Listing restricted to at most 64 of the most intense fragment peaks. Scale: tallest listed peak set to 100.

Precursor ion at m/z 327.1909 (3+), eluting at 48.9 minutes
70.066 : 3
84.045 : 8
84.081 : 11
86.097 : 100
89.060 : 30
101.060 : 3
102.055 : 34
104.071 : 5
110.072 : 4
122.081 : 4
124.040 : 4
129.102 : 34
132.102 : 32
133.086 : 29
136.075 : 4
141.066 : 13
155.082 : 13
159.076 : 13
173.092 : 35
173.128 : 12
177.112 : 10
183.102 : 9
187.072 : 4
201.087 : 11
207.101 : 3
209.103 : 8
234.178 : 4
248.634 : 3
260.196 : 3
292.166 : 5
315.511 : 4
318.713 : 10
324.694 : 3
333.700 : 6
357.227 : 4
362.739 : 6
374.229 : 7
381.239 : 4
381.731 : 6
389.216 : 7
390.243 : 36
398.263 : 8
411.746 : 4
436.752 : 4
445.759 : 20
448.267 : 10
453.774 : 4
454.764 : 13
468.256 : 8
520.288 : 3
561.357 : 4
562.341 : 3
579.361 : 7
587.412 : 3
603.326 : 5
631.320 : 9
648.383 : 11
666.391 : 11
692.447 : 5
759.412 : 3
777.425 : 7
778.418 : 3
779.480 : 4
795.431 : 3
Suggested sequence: AESLRYKL (99%)
Modified residues: none; Molecular formula: C44H74N12O13; Calculated monoisotopic mass: 978.5498 Da; Share of listed intensity explained: 51%; Cleavages seen: 6 of 7; Protein match: Small ribosomal subunit protein uS3 (RPS3, P23396); Location: 102-109; Order taken from the database: R5-Y6
Marked peaks:
m/z 84.045: imm. E-H2O
m/z 84.081: imm. K-NH3
m/z 86.097: imm. L/I
m/z 102.055: imm. E
m/z 132.102: y1
m/z 136.075: imm. Y
m/z 173.092: a2
m/z 201.087: b2
m/z 260.196: y2
m/z 292.166: int YK
m/z 357.227: int SLR
m/z 381.239: y6-H2O^2
m/z 381.731: y6-NH3^2
m/z 390.243: y6^2
m/z 445.759: y7-H2O^2
m/z 448.267: int RYK
m/z 454.764: y7^2
m/z 520.288: int SLRY
m/z 562.341: y4-NH3
m/z 579.361: y4
m/z 692.447: y5
m/z 779.480: y6

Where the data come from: Source organism: Homo sapiens. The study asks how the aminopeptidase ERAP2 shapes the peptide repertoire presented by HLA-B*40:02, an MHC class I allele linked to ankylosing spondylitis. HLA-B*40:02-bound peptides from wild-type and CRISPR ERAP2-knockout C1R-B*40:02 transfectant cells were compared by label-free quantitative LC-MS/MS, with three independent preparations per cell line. Recorded for this sample: strain: HMy2.C1R transfected with HLA-B*40:02; material: B lymphoblastoid cells; extract: HLA class I-bound peptides (W6/32 immunoaffinity, acid elution). Note that the peptides were measured with no protease digestion. Peptides were fragmented with HCD and the spectra were recorded on Q Exactive.